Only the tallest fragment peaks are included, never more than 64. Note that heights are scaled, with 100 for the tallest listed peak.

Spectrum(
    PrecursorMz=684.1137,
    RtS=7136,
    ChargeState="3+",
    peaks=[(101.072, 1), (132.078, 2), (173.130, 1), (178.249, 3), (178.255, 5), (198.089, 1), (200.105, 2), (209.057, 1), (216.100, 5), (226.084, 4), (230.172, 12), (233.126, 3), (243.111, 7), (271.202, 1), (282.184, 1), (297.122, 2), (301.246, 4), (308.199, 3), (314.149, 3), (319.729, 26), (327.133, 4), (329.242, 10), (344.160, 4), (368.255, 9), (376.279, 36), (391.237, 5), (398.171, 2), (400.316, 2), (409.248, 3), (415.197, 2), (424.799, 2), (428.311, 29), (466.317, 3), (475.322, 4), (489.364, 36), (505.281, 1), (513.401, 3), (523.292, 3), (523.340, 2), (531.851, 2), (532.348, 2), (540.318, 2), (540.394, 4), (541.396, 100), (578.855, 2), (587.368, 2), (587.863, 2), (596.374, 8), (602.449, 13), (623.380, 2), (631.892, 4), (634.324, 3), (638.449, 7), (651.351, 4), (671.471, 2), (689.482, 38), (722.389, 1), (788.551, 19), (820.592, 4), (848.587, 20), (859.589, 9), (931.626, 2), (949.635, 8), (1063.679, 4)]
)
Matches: {"[TMT6plex]-VVLPPLTNQAVSLIK[TMT6plex]": "99%"}
PTMs: a TMT 6/10/11-plex tag on the N-terminus and a TMT 6/10/11-plex tag on K15
Theoretical neutral mass: 2049.2967 Da
Mass error: +11.0 ppm
Explained intensity: 78%
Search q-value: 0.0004
Species: Desulfitobacterium hafniense
Order not shown by the fragments: P5-L6
Fragment assignments: 101.07 [Q immonium] | 198.09 [internal-TN-H2O] | 200.11 [internal-QA] | 216.10 [internal-TN] | 230.17 [cleaved tag] | 243.11 [internal-NQ] | 301.25 [a1] | 308.20 [internal-LPP] | 314.15 [internal-NQA] | 329.24 [b1] | 344.16 [internal-TNQ] | 376.28 [y1] | 400.32 [a2] | 409.25 [internal-PPLT] | 415.20 [internal-TNQA] | 428.31 [b2] | 489.36 [y2] | 513.40 [a3] | 523.29 [internal-PPLTN] | 541.40 [b3] | 602.45 [y3] | 638.45 [b4] | 651.35 [internal-PPLTNQ] | 671.47 [y4-H2O] | 689.48 [y4] | 788.55 [y5] | 820.59 [a6] | 848.59 [b6] | 859.59 [y6] | 931.63 [b7-H2O] | 949.64 [b7] | 1063.68 [b8]

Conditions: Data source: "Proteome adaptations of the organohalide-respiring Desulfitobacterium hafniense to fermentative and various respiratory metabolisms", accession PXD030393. Sample source (organism): Desulfitobacterium hafniense DCB-2. Experimental condition: strain: DCB-2; material: cells; extract: OFF-Gel peptide fraction; fraction: 12. The peptides come from proteins digested with trypsin. How were the spectra acquired? On Orbitrap Fusion Lumos, using HCD.